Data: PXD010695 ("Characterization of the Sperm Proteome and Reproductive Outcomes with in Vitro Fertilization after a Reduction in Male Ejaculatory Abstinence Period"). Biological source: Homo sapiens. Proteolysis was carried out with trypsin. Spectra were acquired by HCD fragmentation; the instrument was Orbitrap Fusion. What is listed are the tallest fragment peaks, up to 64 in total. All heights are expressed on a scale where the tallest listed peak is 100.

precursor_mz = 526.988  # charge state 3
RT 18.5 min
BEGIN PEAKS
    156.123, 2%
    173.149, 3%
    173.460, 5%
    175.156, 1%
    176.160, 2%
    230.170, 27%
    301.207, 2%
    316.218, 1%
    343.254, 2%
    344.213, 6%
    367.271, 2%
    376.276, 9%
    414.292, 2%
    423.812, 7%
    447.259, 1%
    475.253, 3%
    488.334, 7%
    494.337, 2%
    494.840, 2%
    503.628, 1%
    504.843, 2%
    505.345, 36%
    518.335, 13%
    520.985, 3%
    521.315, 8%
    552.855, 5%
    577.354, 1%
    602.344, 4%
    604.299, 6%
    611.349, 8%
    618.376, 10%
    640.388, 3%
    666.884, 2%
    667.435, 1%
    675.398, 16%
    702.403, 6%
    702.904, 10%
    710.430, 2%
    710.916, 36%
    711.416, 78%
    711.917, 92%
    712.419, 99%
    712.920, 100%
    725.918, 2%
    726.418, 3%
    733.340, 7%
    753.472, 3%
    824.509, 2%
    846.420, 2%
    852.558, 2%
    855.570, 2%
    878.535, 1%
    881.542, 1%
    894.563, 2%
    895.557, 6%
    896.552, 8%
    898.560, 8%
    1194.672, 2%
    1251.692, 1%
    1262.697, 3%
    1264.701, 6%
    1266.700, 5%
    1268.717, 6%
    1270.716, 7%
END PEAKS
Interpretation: (+229.16)-NMEELK(+229.16)K(+229.16) (55%); alternatively (+229.16)-NMEEIK(+229.16)K(+229.16) (35%)
Measured neutral mass: 1577.942 Da
Fragment ions under the best match:
cleaved tag: 230.170
a1: 316.218
b1: 344.213
y2 2+: 367.271
y1: 376.276
y3 2+: 423.812
a2: 447.259
b2: 475.253
y4 2+: 488.334
prec-H2O 3+: 520.985
prec-NH3 3+: 521.315
y5 2+: 552.855
b6 2+: 602.344
b3: 604.299
y6 2+: 618.376
b4: 733.340
b5: 846.420